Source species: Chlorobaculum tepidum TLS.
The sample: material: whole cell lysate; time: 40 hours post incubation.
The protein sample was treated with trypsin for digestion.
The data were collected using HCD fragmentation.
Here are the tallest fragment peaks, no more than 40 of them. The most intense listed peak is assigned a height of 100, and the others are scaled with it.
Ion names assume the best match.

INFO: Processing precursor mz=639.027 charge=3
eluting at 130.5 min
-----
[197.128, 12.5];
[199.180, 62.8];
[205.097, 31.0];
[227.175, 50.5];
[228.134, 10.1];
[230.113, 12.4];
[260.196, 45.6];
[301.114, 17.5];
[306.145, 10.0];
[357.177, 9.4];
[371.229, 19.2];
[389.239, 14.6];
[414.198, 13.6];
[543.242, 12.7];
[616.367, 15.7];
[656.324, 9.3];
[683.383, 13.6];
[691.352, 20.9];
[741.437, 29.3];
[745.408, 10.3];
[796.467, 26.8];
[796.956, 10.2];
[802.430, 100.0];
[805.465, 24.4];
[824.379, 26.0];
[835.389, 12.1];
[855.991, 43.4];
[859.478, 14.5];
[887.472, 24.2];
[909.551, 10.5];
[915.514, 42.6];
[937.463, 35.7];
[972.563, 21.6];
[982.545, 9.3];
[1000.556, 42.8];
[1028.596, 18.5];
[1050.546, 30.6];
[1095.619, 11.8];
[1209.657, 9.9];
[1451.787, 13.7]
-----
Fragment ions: y2+ +IK 260.196, y3+ +E 389.239, y5+ +NI 616.367, y6+ +E 745.408, y7+ +G 802.430, y8+ +L 915.514, y9+ +L 1028.596, y13++ 741.437, y14++ +Q 805.465, y15++ +T 855.991, b2+ +GF 205.097, b3+ +T 306.145, b6+ +QTR 691.352, b8+ +PV 887.472, b9+ +L 1000.556, y3-H2O+ 371.229, y14-H2O++ 796.467, y14-NH3++ 796.956, b9-H2O+ 982.545, a8+ 859.478, a9+ 972.563, PV internal 197.128, LL-CO internal 199.180, LL internal 227.175, NI internal 228.134, TQ internal 230.113, GEN internal 301.114, ENI internal 357.177, LGEN internal 414.198
Proposed sequence: GFTQTRPVLLGENIEIK [confident]
Explained intensity: 80%; From protein: Uncharacterized protein (CT1900, Q8KB89); Stretches of unproven order: G1-F2, T5-R6, P7-V8, N13-I14, I16-K17